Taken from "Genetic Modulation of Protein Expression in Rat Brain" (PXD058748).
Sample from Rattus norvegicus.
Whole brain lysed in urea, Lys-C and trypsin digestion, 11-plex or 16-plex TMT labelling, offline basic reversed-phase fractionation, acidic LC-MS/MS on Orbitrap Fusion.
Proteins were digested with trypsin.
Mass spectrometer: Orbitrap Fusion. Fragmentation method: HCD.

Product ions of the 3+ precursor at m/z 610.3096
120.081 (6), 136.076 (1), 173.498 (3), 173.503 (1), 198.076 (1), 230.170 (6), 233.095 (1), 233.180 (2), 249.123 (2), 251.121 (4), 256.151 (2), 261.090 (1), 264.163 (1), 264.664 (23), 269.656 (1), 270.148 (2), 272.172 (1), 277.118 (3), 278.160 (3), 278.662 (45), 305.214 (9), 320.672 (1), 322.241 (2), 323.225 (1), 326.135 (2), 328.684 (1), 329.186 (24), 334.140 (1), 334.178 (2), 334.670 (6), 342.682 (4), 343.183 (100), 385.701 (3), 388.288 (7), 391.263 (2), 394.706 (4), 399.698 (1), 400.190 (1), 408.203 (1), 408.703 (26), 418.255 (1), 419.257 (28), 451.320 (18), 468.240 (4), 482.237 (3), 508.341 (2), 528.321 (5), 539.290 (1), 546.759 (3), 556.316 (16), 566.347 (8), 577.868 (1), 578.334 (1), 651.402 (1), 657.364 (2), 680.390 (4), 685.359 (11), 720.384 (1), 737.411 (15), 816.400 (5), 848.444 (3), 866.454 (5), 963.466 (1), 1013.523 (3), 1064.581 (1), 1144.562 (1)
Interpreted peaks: y1 +K[+304.2071] at 451.32, y2 +D at 566.35, y3 +N at 680.39, y4 +G at 737.41, y5 +E at 866.45, y6 +F at 1013.52, y7 +M at 1144.56, b1 +[+304.2071]-N at 419.26, b2 +H at 556.32, b2++ at 278.66, b3 +E at 685.36, b3++ at 343.18, b4 +M at 816.40, b4++ at 408.70, b5 +F at 963.47, b5++ at 482.24, b6++ +E at 546.76, y4-NH3 at 720.38, y5-H2O at 848.44, b2-NH3 at 539.29, b2-H2O++ at 269.66, b2-NH3++ at 270.15, b3-H2O++ at 334.18, b3-NH3++ at 334.67, b4-H2O++ at 399.70, b4-NH3++ at 400.19, a1 at 391.26, a2 at 528.32, a3 at 657.36, int. EM-CO at 233.10, int. FE-CO at 249.12, int. EM at 261.09, int. FE at 277.12, int. FEG at 334.14, Imm-F at 120.08, intact tag at 305.21
Sequences that fit:
  [+304.2071]-NHEMFEGNDK[+304.2071] | 0.99
Chemical formula: C66[13C]14H123N17[15N]4O25S
Calculated monoisotopic mass: 1827.9071 Da
Error: -0.1 ppm
Bonds covered: 9 of 9
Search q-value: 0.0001
Stretches of unproven order: none